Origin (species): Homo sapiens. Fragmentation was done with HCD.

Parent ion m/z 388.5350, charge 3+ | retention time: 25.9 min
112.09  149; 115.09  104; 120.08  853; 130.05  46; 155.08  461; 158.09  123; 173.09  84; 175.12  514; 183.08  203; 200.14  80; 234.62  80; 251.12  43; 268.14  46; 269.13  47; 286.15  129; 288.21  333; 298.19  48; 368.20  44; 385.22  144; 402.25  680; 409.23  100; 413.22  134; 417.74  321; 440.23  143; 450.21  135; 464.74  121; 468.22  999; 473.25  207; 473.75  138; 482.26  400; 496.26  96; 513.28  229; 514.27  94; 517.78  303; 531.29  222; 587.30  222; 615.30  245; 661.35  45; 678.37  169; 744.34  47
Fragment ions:
| m/z | ion |
|---|---|
| 175.12 | y1 |
| 288.21 | y2 |
| 402.25 | y3 |
| 531.29 | y4 |
| 678.37 | y5 |
| 417.74 | y6^2 |
| 482.26 | y7^2 |
| 517.78 | y8^2 |
| 158.09 | y1-NH3 |
| 385.22 | y3-NH3 |
| 513.28 | y4-H2O |
| 409.23 | y6-NH3^2 |
| 473.25 | y7-H2O^2 |
| 473.75 | y7-NH3^2 |
| 183.08 | b2-H2O |
| 468.22 | b4-H2O |
| 234.62 | b4-H2O^2 |
| 615.30 | b5-H2O |
| 744.34 | b6-H2O |
| 173.09 | a2 |
| 268.14 | int(ER-H2O) |
| 286.15 | int(ER) |
| 112.09 | immonium R-NH3 |
| 120.08 | immonium F |
Top hit: EAERFENLR
ID confidence: 0.99
Mods: none
Mass error: +8.7 ppm
Matched intensity: 78%
Cleavages seen: 8 of 8
Measured neutral mass: 1162.583 Da
Order not shown by the fragments: none